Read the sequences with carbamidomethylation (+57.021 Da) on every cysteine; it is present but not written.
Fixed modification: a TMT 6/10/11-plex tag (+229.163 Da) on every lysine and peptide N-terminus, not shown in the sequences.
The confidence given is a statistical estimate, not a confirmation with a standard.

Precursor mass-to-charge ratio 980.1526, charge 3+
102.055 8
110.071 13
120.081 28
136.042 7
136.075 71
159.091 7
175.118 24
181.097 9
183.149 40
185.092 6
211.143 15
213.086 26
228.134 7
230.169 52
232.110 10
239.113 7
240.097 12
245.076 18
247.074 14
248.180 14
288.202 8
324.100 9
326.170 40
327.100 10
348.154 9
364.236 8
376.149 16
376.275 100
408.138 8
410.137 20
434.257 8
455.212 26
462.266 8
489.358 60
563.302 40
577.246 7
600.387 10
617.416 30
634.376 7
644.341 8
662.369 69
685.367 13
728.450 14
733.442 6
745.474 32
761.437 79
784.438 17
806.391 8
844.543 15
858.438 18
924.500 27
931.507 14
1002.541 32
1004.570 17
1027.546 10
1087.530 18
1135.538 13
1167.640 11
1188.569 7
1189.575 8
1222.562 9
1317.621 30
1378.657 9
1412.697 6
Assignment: GFEVVYM(diox)TEPIDEYCVQQLK
Posterior probability: 0.90
PTMs: dioxidation on M7; Formula: C126[13C]8H206N26[15N]2O41S2; Precursor error: -6.3 ppm; Matched intensity: 71%; Backbone bonds with an ion: 15 of 19; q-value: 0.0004; Protein match: Heat shock protein HSP 90-beta (Hsp90ab1, P11499); Observed mass: 2937.436 Da
Annotated peaks:
- 102.06: imm. E
- 120.08: imm. F
- 136.08: imm. Y
- 183.15: internal PI-CO
- 211.14: internal PI
- 228.13: internal VQ
- 230.17: intact tag
- 245.08: internal DE
- 324.10: internal YC
- 326.17: internal PID
- 327.10: internal YM(diox)
- 376.28: y_1
- 408.14: internal DEY
- 434.26: b_2
- 455.21: internal EPID
- 489.36: y_2
- 563.30: b_3
- 600.39: y_3-NH3
- 617.42: y_3
- 634.38: a_4
- 662.37: b_4
- 728.45: y_4-NH3
- 733.44: a_5
- 745.47: y_4
- 761.44: b_5
- 844.54: y_5
- 924.50: b_6
- 1004.57: y_6
- 1087.53: b_7
- 1167.64: y_7
- 1188.57: b_8
- 1189.58: b_8 iso1
- 1317.62: b_9

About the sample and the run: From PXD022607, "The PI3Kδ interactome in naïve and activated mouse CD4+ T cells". Sample species: Mus musculus. Experimental condition: material: CD4+ T cell blasts; extract: streptavidin affinity purification; mixed: p110δ-AviTag vs control pull-down, unstimulated vs TCR-stimulated. Peptides were produced with trypsin as the protease. Instrument = Q Exactive Plus; fragmentation = HCD.